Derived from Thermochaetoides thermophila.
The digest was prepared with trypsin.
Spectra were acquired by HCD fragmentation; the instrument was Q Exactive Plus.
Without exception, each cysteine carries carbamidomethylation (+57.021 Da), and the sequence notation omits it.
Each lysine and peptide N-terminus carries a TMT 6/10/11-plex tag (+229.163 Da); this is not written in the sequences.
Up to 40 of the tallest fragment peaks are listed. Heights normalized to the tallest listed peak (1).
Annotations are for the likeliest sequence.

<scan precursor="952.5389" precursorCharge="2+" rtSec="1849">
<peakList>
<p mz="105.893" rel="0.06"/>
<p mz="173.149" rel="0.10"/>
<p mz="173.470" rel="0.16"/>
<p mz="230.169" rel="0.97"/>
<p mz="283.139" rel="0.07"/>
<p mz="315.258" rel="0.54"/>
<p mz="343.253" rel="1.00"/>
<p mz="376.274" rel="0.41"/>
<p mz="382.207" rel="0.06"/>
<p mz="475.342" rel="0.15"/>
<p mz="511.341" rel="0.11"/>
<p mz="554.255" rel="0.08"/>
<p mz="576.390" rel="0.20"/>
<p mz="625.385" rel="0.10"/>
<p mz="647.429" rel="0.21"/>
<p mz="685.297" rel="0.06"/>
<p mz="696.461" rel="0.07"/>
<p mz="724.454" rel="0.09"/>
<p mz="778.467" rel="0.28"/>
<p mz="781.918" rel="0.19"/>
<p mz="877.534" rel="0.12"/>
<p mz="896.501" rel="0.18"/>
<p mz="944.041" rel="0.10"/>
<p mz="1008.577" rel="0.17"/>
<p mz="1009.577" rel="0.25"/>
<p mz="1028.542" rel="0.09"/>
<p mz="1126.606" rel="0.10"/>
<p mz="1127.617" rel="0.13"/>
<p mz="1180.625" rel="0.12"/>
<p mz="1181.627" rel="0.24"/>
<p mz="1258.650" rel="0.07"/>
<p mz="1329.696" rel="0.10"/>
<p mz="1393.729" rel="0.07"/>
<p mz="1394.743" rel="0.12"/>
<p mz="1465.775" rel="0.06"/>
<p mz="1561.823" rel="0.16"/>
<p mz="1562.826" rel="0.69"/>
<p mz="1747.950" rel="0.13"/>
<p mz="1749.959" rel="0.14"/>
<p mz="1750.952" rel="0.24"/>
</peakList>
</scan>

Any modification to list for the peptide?
No, none to report.

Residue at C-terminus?
Lysine, i.e. K.

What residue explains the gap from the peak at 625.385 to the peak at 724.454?
That is a gap of 99.069, so it matches valine (V) (residue mass 99.068).

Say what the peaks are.
376.274: y1 +K; 475.342: y2 +V; 576.390: y3 +T; 647.429: y4 +A; 778.467: y5 +M; 877.534: y6 +V; 1008.577: y7 +M; 1180.625: y9 +GD; 1393.729: y12 +GGV; 1561.823: y14 +PA; 343.253: b1 +L; 511.341: b3 +PA; 625.385: b5 +GG; 724.454: b6 +V; 896.501: b8 +GD; 1126.606: b10 +MV; 315.258: a1; 696.461: a6; 283.139: internal PAGG; 382.207: internal PAGGV; 230.169: cleaved tag; 1127.617: b10 isotope

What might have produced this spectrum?
LPAGGVGDMVMATVK
Certainty: 0.99